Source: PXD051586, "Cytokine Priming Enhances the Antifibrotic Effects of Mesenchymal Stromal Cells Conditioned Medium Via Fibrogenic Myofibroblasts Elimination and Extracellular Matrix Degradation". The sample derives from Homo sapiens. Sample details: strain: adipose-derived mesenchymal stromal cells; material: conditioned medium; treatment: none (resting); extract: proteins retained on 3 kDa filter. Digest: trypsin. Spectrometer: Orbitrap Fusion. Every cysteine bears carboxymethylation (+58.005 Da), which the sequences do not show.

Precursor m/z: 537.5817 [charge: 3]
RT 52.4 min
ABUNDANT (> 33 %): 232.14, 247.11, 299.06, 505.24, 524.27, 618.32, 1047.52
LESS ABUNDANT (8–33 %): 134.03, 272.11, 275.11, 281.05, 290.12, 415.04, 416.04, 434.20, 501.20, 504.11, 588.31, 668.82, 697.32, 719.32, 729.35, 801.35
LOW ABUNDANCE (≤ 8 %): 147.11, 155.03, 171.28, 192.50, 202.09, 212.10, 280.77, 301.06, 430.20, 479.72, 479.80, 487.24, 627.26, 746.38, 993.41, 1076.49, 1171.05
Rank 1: CICKPGFQLASDGR, 0.99
Modifications: only the fixed ones
Bond coverage: 8 of 13
Source protein: Fibrillin-1 (FBN1, P35555)
Precursor neutral mass: 1609.723 Da
Stretches of unproven order: C1-I2, P5-F7, S11-D12, G13-R14
Interpreted peaks: a1+ 134.03, y2+ 232.14, a2+ 247.11, b2+ 275.11, int CK 290.12, y4+ 434.20, y5+ 505.24, y10++ 524.27, y11++ 588.31, y6+ 618.32, y12++ 668.82, y7-NH3+ 729.35, y7+ 746.38, b8+ 993.41, y10+ 1047.52